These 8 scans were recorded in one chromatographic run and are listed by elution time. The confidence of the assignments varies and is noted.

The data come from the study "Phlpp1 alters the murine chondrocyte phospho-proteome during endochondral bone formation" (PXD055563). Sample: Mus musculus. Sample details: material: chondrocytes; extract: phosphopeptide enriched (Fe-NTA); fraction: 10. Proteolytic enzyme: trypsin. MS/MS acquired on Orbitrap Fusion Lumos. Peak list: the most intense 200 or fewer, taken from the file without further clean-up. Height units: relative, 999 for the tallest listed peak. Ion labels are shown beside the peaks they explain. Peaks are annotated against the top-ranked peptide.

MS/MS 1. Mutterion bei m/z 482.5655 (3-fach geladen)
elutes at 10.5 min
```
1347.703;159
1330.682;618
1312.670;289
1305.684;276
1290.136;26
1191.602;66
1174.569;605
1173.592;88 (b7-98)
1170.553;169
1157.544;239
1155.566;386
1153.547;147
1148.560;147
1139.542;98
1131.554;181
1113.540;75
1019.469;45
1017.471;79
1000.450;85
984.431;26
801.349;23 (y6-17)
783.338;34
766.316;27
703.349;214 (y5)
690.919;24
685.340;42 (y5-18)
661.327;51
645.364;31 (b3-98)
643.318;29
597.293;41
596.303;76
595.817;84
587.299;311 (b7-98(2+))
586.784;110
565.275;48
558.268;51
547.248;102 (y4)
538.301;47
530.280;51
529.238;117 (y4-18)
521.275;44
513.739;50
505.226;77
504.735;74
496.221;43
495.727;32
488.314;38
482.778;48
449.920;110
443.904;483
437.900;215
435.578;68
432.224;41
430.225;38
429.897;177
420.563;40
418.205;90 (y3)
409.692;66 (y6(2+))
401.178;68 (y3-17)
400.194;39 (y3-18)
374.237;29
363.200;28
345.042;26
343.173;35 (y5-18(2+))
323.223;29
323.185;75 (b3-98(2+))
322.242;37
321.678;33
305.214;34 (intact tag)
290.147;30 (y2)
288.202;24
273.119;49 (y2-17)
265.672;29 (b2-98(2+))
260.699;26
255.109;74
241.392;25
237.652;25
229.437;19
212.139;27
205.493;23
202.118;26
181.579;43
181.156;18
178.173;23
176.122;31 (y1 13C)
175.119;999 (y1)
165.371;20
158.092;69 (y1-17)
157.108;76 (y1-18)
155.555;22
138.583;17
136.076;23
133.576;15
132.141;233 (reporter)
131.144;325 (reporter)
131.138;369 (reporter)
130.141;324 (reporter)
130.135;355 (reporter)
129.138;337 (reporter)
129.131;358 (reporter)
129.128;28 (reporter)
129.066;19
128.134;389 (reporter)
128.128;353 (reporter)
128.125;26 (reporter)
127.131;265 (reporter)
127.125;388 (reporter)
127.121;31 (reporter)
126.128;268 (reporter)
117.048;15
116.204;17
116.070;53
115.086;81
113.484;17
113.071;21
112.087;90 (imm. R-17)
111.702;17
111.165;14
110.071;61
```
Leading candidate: [TMTpro]-S[Phospho]RDREQDR 0.99

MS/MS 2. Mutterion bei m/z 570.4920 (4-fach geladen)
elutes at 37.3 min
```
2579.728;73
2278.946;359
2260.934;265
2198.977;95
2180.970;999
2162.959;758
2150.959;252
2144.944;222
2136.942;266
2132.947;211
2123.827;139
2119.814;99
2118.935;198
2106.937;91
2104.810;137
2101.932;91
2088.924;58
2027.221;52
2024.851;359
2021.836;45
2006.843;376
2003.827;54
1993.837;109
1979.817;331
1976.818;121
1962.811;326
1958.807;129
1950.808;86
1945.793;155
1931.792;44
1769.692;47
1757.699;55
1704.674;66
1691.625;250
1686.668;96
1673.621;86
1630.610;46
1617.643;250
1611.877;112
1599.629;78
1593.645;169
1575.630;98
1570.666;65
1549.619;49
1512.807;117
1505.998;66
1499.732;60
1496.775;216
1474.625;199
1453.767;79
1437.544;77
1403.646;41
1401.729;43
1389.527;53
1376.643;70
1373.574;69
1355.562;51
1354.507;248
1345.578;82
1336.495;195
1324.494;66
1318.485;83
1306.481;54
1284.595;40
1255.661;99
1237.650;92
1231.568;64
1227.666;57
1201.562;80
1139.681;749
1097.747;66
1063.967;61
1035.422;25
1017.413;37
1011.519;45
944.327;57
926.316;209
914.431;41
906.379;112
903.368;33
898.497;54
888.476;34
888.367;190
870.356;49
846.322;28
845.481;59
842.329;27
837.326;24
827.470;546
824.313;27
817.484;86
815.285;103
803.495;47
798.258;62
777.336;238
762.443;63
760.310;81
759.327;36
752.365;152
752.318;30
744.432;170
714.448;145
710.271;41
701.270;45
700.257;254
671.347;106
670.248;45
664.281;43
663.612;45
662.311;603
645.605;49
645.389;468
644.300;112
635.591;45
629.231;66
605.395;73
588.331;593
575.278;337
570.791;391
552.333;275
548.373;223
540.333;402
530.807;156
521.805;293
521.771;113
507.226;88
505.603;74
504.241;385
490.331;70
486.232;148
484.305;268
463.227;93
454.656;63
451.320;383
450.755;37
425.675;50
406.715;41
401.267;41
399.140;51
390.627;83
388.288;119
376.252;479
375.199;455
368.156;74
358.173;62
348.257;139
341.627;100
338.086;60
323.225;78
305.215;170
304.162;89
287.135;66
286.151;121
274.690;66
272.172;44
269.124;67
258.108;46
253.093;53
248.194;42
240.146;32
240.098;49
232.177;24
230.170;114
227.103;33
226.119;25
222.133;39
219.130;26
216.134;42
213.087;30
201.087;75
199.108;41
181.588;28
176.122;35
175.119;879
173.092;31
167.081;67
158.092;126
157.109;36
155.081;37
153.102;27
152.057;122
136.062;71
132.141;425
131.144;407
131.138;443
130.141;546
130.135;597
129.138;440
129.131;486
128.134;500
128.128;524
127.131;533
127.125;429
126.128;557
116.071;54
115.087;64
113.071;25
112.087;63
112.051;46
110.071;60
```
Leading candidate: no peptide assigned

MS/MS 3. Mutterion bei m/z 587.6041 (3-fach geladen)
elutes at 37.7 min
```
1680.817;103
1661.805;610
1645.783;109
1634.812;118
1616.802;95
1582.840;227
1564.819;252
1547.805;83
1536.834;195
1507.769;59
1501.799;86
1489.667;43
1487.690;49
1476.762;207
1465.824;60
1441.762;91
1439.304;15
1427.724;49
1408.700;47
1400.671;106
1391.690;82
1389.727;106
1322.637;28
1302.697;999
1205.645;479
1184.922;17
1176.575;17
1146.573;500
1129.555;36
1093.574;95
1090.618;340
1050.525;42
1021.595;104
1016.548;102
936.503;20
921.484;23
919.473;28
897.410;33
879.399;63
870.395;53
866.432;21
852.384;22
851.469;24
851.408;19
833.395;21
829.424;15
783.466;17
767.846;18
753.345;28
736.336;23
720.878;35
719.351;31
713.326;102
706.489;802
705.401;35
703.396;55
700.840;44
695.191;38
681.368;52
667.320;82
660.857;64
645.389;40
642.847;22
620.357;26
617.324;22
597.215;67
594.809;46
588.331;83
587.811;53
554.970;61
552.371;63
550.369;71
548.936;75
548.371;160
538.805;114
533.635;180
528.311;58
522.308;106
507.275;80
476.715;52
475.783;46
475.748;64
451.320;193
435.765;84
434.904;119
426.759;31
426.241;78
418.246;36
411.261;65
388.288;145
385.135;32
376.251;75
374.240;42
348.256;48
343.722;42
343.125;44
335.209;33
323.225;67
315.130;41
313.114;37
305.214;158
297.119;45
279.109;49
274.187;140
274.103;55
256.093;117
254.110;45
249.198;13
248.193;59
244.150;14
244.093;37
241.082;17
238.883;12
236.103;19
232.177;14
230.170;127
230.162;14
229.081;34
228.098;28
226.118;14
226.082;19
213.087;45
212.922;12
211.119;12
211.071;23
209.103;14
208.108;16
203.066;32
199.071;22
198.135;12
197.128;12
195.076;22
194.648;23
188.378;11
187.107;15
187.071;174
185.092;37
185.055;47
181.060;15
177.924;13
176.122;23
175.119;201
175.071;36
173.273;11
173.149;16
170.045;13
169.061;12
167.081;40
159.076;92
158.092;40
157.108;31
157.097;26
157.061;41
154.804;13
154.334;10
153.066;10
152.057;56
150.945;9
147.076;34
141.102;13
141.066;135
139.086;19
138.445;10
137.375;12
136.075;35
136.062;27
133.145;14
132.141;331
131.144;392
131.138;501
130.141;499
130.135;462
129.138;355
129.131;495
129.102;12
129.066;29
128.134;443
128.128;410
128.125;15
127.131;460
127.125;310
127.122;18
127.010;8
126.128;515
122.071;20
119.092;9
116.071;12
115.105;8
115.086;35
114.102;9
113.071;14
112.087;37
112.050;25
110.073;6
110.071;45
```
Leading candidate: unassigned

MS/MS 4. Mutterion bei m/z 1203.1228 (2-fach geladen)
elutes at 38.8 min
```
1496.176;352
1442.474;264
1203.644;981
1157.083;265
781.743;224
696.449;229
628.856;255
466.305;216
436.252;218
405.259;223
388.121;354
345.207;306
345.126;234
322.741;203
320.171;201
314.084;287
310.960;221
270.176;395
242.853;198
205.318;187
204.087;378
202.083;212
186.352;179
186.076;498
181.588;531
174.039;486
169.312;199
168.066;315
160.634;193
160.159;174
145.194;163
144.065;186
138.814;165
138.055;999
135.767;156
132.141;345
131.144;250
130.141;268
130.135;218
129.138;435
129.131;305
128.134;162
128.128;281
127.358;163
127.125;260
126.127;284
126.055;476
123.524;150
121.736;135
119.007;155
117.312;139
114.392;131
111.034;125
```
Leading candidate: unknown

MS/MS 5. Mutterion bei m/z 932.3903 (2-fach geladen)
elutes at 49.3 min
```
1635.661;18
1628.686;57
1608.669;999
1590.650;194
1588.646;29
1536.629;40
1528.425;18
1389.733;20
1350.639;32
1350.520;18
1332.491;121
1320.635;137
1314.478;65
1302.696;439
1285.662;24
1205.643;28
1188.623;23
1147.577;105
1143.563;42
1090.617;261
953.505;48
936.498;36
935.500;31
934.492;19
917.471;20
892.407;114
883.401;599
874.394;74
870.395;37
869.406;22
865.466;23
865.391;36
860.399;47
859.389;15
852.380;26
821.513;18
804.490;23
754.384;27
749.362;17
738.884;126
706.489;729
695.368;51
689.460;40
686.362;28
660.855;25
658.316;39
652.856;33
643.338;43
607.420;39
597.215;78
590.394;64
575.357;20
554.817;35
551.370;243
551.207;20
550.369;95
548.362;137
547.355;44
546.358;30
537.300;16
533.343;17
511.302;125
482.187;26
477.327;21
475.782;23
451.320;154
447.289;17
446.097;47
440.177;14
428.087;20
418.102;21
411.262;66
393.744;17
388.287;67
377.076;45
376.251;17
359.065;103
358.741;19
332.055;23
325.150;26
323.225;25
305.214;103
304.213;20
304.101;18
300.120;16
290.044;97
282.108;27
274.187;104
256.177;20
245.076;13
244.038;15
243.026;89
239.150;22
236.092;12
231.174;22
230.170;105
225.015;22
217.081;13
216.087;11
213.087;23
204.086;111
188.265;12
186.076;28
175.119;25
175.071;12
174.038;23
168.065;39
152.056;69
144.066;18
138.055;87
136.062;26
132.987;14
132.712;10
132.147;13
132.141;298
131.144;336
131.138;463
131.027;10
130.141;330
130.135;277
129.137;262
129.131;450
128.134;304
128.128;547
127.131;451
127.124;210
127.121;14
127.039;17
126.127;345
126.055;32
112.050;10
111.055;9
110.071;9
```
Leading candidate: none found

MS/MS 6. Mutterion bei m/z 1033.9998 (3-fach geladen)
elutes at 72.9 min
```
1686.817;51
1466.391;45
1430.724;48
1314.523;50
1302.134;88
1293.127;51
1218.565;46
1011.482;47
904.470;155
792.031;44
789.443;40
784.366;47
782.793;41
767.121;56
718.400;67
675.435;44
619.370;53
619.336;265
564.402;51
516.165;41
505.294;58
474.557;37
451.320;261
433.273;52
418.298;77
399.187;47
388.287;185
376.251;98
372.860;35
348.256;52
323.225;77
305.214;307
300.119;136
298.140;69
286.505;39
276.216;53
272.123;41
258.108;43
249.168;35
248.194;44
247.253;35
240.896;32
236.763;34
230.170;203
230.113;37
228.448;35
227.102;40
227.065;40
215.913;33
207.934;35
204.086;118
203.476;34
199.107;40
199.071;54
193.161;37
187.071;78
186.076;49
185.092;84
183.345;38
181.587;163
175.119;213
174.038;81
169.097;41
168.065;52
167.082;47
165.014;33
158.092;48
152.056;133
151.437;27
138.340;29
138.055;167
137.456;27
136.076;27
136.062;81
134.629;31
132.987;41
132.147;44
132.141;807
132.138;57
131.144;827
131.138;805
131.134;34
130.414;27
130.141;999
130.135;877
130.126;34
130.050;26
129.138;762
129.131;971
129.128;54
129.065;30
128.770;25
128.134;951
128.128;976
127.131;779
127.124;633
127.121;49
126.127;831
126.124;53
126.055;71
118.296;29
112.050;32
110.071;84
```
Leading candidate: no reliable match

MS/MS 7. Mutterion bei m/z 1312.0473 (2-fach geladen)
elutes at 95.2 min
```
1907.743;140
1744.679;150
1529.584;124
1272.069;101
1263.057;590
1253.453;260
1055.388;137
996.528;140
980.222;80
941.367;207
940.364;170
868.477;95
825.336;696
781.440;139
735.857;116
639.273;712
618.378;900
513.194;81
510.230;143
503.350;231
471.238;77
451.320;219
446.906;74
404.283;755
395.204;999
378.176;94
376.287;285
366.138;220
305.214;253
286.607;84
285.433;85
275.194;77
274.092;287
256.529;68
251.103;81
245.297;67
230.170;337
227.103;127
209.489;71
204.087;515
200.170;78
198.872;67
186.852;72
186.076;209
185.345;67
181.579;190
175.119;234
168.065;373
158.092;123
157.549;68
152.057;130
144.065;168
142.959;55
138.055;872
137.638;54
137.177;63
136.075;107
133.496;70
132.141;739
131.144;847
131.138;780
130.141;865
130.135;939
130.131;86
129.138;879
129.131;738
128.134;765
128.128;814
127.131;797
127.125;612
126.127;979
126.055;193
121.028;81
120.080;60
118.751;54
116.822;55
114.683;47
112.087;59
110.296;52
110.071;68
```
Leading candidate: unassigned

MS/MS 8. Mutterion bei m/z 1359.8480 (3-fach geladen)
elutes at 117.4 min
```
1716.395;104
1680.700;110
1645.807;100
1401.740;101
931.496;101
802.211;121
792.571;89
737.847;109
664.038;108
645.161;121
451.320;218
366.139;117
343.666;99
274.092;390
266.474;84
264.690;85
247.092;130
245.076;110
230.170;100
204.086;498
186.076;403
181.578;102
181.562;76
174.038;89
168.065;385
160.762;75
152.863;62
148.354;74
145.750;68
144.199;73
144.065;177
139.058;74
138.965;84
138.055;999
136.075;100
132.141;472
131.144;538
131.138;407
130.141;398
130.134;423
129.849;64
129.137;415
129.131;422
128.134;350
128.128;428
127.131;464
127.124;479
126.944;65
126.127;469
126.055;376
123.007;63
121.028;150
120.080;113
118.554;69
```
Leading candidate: unidentified